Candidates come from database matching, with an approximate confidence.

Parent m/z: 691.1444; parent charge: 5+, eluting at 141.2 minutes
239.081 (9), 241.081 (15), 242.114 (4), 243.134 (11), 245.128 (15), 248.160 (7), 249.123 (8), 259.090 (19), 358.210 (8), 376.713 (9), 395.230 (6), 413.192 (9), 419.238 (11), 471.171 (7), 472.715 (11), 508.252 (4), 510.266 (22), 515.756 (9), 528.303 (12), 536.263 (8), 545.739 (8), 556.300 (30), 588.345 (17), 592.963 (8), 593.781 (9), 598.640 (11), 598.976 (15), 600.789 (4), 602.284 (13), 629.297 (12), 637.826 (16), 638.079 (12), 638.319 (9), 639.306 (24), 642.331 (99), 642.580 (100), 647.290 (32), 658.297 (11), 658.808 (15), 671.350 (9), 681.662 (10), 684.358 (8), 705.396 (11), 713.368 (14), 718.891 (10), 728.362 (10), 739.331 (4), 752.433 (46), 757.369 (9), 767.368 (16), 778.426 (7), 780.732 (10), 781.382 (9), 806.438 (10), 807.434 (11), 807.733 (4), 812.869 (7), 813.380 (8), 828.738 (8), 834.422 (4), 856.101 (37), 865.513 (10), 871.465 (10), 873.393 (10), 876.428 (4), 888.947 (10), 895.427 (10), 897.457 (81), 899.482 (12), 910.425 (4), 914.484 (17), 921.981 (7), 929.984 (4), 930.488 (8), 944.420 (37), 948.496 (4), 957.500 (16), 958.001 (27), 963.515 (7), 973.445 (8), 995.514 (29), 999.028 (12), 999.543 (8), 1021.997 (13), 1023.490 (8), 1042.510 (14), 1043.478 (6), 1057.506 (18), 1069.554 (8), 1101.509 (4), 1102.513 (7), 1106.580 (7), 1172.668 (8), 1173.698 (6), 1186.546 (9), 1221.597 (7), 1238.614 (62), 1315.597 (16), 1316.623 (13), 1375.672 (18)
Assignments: 510.266 y4 | 639.306 y5 +E | 767.368 y6 +Q | 895.427 y7 +Q | 1238.614 y10 +PVF | 1375.672 y11 +H | 897.457 y15^2 | 598.640 y15^3 | 995.514 y17^2 +PV | 647.290 b5 | 873.393 b7 +PE | 944.420 b8 +A | 472.715 b8^2 | 1057.506 b9 +I | 1186.546 b10 +E | 593.781 b10^2 | 1315.597 b11 +E | 658.297 b11^2 | 1221.597 y10-NH3 | 888.947 y15-NH3^2 | 413.192 int FHQ | 419.238 int PALH | 556.300 int PALHH | 598.976 y15^3 isotope
First choice: AYFHQPEAIEEFPVPALHHPVFQQESFTR (confidence 99%)
Modified residues: none; Chemical formula: C162H227N41O44; Precursor error: +2.0 ppm; Share of listed intensity explained: 35%; Bond coverage: 14 of 28; Protein's organism: Homo sapiens; Stretches of unproven order: A1-Q5, P6-E7, P13-V14, P15-H18, P20-F22, S26-R29

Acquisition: This sample is of Homo sapiens origin. Experimental condition: strain: LoVo. The technique used to fragment the peptides was HCD.